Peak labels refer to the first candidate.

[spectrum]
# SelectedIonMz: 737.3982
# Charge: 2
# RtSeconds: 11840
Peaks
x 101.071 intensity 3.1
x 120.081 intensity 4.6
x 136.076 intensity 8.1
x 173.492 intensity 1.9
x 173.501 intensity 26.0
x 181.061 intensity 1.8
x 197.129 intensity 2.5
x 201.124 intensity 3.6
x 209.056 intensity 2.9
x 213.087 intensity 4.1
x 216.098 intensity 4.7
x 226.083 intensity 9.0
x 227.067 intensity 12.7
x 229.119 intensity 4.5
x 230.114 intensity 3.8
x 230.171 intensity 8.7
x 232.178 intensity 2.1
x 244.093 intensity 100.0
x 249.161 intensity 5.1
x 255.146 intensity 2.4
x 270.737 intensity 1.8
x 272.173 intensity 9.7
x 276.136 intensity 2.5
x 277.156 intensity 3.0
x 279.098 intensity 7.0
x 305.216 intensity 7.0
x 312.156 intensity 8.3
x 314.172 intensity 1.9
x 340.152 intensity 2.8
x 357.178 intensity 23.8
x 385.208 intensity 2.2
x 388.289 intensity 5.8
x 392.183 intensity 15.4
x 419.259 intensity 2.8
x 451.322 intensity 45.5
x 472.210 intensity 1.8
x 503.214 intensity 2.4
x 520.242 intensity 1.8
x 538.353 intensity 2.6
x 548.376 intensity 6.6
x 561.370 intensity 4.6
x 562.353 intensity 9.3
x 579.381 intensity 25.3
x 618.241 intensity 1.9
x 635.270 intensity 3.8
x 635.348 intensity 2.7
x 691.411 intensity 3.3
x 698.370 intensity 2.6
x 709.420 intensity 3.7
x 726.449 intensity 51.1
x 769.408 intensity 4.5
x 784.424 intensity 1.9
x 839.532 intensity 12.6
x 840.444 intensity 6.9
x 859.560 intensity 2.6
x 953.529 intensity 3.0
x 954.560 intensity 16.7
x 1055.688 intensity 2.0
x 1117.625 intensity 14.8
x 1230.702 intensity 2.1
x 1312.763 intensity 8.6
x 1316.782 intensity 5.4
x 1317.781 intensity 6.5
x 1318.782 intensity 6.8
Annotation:
101.071 → Q immonium
120.081 → F immonium
136.076 → Y immonium
201.124 → int DI-CO
216.098 → a2
226.083 → b2-H2O
227.067 → b2-NH3
229.119 → int DI
244.093 → b2
249.161 → int IY-CO
276.136 → int FQ
277.156 → int IY
279.098 → int YD
305.216 → tag ion
340.152 → b3-NH3
357.178 → b3
392.183 → int IYD
451.322 → y1
503.214 → b4-NH3
520.242 → b4
561.370 → y2-H2O
562.353 → y2-NH3
579.381 → y2
618.241 → b5-NH3
635.270 → b5
709.420 → y3-NH3
726.449 → y3
839.532 → y4
954.560 → y5
1117.625 → y6
1230.702 → y7
Peptide call: DQIYDIFQK(tmtpro) [0.99]
Modifications: a TMTpro tag on K9
Elemental formula: C62[13C]7H105N13[15N]2O20
Theoretical neutral mass: 1472.7836 Da
Mass error: -1.2 ppm
Intensity explained: 72%
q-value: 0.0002
Source protein: Eukaryotic initiation factor 4A-I (Eif4a1, P60843)
Residues: 194-202

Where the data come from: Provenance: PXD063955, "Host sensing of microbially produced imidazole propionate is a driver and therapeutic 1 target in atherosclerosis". Taxonomy: Mus musculus. Enzymatic digestion was performed using trypsin. Fragmentation was carried out by HCD, with Orbitrap Fusion as the instrument.